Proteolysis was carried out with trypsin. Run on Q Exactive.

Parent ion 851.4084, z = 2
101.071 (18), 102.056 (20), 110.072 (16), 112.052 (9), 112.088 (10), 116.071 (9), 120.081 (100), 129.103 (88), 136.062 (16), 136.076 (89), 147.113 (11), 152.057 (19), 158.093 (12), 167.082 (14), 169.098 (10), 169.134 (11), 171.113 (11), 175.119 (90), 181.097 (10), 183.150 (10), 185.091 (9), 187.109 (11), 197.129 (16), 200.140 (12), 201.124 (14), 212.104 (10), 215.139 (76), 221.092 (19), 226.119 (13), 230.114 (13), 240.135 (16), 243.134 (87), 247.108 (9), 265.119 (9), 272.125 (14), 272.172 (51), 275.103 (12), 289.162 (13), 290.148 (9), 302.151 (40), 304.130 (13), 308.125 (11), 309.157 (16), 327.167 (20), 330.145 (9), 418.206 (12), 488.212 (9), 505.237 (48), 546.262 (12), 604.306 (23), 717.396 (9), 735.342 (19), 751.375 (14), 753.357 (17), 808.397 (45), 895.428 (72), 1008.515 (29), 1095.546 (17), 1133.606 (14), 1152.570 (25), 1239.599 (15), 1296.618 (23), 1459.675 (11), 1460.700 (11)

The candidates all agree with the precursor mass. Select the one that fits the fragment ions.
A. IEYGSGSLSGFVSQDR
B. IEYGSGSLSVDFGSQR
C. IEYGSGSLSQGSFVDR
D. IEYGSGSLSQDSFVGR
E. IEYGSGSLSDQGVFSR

A. Matched b and y ions stand at 15 for A, 10 for B, 11 for C, 10 for D and 10 for E.

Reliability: 99%
Peaks accounted for:
- y1, 175.119
- y2, 290.148
- y3, 418.206
- y4, 505.237
- y5, 604.306
- y6, 751.375
- y7, 808.397
- y8, 895.428
- y9, 1008.515
- y10, 1095.546
- y11, 1152.570
- y12, 1239.599
- y13, 1296.618
- y14, 1459.675
- b2, 243.134
- y1-17, 158.093
- y4-17, 488.212
- a2, 215.139
- internal VS-18, 169.098
- internal VS, 187.109
- internal SL, 201.124
- internal YG, 221.092
- internal YGS, 308.125
- immonium Q, 101.071
- immonium E, 102.056
- immonium R-17, 112.088
- immonium F, 120.081
- immonium Y, 136.076